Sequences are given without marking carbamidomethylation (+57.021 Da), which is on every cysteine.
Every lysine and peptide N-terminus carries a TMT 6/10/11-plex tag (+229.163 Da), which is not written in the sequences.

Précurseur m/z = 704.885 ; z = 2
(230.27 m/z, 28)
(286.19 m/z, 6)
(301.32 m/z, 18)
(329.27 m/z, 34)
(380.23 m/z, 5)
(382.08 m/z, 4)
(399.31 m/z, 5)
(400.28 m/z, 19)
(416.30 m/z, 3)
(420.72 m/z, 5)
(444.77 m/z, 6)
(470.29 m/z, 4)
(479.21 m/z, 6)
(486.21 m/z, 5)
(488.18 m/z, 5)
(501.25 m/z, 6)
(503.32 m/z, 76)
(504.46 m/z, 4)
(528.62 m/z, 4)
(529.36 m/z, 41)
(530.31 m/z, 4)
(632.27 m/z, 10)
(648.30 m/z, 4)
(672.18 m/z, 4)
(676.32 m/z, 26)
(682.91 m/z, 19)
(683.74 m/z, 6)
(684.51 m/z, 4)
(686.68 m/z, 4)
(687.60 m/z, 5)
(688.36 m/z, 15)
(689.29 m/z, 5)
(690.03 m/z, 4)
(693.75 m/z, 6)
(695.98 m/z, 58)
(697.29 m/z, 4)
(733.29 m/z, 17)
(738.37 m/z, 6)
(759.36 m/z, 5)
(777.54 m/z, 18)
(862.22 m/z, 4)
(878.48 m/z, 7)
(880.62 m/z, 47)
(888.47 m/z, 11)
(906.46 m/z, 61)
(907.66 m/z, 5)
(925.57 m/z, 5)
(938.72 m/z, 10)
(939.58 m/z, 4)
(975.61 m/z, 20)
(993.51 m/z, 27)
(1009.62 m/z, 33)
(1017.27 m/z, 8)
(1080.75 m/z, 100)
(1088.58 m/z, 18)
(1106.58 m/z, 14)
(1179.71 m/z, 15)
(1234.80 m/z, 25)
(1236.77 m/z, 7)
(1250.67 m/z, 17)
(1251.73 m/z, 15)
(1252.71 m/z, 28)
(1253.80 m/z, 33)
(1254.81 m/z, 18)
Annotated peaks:
  416.30 y3
  503.32 y4
  632.27 y5
  733.29 y6
  880.62 y7
  1009.62 y8
  1080.75 y9
  329.27 b1
  400.28 b2
  529.36 b3
  676.32 b4
  777.54 b5
  906.46 b6
  993.51 b7
  1106.58 b8
  1234.80 b9
  286.19 y2-NH3
  399.31 y3-NH3
  486.21 y4-NH3
  759.36 b5-H2O
  888.47 b6-H2O
  975.61 b7-H2O
  1088.58 b8-H2O
  301.32 a1
  501.25 a3
  648.30 a4
  878.48 a6
  695.98 prec-H2O^2
  504.46 y4 M+1
  530.31 b3 M+1
  907.66 b6 M+1
Leading candidate: VAEFTESLQR
Confidence: 99%
PTMs: only the fixed ones | Calculated monoisotopic mass: 1407.7561 Da | Explained intensity: 70% | Cleavages seen: 9 of 9 | Protein: Aminoacyl-histidine dipeptidase (PAPYR_8280, A0ABQ8UAY5) | Residues: 275-284

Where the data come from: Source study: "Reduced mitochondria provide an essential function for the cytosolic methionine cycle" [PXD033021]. Organism(s): Paratrimastix pyriformis. Conditions of this sample: material: cells; tmt channels: differential centrifugation subcellular fractions (LOPIT). enzyme=trypsin. Fragment spectra were generated by CID and measured on Orbitrap Fusion. Low-resolution MS/MS; allow 0.5 m/z on fragment masses.